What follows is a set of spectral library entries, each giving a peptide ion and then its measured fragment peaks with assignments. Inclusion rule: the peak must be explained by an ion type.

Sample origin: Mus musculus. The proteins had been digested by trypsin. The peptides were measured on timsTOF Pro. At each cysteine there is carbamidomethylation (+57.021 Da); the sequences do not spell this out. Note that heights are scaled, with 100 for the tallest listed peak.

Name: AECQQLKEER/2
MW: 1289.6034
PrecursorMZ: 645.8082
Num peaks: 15
304.165 1 y2
361.119 1 b3
433.203 2 y3
561.301 5 y4
617.234 2 b5
636.808 2 precursor-H2O++
674.382 4 y5
730.318 1 b6
785.408 1 y6-NH3
802.438 6 y6
930.496 4 y7
1073.510 2 y8-NH3
1090.530 19 y8
1219.574 6 y9
1290.610 100 precursor
P(correct): 0.99